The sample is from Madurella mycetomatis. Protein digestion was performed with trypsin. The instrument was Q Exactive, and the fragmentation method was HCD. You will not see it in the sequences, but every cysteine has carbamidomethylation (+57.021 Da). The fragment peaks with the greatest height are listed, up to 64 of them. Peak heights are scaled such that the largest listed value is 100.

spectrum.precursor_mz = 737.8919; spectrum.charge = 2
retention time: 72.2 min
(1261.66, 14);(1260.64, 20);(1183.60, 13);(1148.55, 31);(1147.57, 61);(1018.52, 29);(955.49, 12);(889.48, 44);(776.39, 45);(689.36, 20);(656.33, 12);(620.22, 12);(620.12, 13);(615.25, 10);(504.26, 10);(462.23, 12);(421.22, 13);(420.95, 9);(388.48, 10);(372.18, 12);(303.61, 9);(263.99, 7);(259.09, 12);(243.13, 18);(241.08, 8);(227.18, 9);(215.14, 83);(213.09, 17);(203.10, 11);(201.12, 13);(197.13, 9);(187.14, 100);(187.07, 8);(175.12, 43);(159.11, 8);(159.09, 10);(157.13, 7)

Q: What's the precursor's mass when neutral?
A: 1473.769 Da. Working: subtract the proton mass 1.00728 from the m/z, then multiply by 2.

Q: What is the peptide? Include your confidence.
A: TLIEELSNLTADR
Confidence: confident

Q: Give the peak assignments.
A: a2 at 187.14; b2 at 215.14; y10 at 1147.57; y7 at 776.39; y8 at 889.48; y1 at 175.12; y9 at 1018.52; y6 at 689.36; y11 at 1260.64; int(IE) at 243.13; int(LS) at 201.12; int(IEE) at 372.18; int(EE) at 259.09; y4 at 462.23; b2-H2O at 197.13; int(LI) at 227.18; int(AD) at 187.07; int(EE-H2O) at 241.08

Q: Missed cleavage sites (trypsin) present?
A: No missed cleavages.